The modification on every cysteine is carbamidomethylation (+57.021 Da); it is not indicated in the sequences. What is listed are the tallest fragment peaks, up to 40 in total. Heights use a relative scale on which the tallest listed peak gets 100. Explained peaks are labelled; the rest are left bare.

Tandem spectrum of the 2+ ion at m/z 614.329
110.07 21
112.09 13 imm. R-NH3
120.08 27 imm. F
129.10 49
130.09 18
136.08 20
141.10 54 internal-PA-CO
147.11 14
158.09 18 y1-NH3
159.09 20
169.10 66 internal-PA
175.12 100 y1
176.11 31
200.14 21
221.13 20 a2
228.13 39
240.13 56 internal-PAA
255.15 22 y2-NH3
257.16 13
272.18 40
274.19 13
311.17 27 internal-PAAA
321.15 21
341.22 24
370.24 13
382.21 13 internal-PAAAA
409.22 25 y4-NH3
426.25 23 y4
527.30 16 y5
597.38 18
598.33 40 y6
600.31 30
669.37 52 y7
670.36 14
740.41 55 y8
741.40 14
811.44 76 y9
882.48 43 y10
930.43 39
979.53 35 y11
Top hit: FTPAAAAATPGPR
Match probability: 99%
Molecular formula: C55H86N16O16
Calculated monoisotopic mass: 1226.6408 Da
Share of listed intensity explained: 62%
Cleavages seen: 9 of 12
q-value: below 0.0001
Species: Neurospora crassa
Neutral mass: 1226.643 Da
Order not shown by the fragments: F1-T2, P10-P12

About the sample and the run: The biological material was derived from Neurospora crassa. Sample details: strain: FGSC 2489; genotype: wild type; medium: Vogel's salts, pre-grown on 2% sucrose; treatment: D-galacturonic acid + L-rhamnose; dose: 1 mM each; time: 2 minute. Protease: trypsin. Source instrument: Q Exactive.